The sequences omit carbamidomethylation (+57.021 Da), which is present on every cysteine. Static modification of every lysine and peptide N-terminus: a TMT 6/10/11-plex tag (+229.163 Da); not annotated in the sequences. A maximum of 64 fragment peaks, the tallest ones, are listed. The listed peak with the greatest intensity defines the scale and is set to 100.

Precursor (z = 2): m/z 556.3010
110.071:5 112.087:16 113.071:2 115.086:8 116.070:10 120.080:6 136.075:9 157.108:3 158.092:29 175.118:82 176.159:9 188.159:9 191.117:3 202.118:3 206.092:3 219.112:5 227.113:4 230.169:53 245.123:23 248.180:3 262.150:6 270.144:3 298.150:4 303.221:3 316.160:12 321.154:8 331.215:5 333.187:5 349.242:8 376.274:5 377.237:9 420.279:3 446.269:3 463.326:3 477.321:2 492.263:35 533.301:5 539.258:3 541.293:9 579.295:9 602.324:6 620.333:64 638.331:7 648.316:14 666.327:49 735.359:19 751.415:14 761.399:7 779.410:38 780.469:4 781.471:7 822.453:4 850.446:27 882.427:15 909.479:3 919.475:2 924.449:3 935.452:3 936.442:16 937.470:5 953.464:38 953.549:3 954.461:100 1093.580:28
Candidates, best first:
* FDSSLASR, probability 99%
Modified residues: only the fixed ones | Elemental formula: C45[13C]4H79N12[15N]O16 | Intensity explained: 63% | Bonds covered: 7 of 7 | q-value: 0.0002 | From protein: TPPC8 first Ig-like domain-containing protein (NEMVEDRAFT_v1g90859, A7RRE9) | Taxon: Nematostella vectensis | Observed mass: 1110.587 Da | Residues whose order the peaks leave open: none
Assigned peaks:
imm. R-NH3 112.09
imm. F 120.08
y1-H2O 157.11
y1-NH3 158.09
y1 175.12
tag ion 230.17
y2-NH3 245.12
y2 262.15
y3-NH3 316.16
y3 333.19
a1 349.24
b1 377.24
y4 446.27
b2 492.26
y5 533.30
b3 579.30
y6-H2O 602.32
y6 620.33
a4 638.33
b4-H2O 648.32
b4 666.33
y7 735.36
a5 751.42
b5-H2O 761.40
b5 779.41
a6 822.45
b6 850.45
a7 909.48
b7-H2O 919.48
b7 937.47

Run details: The specimen is from Nematostella vectensis. Conditions of this sample: material: decellularized mesoglea (extracellular matrix). Proteins were proteolysed with trypsin. Acquired on Q Exactive.